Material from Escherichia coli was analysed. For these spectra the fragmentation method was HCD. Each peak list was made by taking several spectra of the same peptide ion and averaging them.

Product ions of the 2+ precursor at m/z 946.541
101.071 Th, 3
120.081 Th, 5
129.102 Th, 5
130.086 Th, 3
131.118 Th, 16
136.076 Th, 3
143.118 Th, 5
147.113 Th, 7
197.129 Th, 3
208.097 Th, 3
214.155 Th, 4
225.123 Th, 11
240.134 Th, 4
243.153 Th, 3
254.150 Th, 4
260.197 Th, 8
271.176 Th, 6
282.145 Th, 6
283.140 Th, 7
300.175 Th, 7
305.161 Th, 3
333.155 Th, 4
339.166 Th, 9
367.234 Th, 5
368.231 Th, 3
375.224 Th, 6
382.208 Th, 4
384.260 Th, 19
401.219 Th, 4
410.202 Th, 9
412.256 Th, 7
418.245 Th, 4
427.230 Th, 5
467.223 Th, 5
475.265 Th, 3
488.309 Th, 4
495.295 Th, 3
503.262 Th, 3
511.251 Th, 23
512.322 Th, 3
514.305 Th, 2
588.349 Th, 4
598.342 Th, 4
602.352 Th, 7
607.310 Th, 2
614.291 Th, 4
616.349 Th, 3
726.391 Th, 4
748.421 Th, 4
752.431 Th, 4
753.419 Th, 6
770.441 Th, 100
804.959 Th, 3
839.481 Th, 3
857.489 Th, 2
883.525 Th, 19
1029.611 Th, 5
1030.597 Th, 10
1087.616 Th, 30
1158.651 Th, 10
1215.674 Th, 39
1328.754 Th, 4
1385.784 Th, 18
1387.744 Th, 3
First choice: HKIQGIGAGFIPANLDLK
Chance of being right: 0.98
Modifications: none; Elemental formula: C87H142N24O23; Share of listed intensity explained: 64%; Cleavages seen: 13 of 17; Protein: Cysteine synthase A (cysK, P0ABK5); Position in protein: 225-242; Stretches of unproven order: H1-Q4, P12-A13
Interpreted peaks: 101.07 -> imm Q | 120.08 -> imm F | 129.10 -> y1-H2O | 130.09 -> y1-NH3 | 147.11 -> y1 | 260.20 -> y2 | 283.14 -> internal PAN | 333.16 -> internal GAGF | 375.22 -> y3 | 412.26 -> internal IQGI | 488.31 -> y4 | 511.25 -> internal PANLD | 602.35 -> y5 | 748.42 -> y15-H2O++ | 752.43 -> y7-H2O | 753.42 -> y7-NH3 | 770.44 -> y7 | 804.96 -> y16-H2O++ | 883.53 -> y8 | 1030.60 -> y9 | 1087.62 -> y10 | 1158.65 -> y11 | 1215.67 -> y12 | 1328.75 -> y13 | 1385.78 -> y14 | 1387.74 -> b14-NH3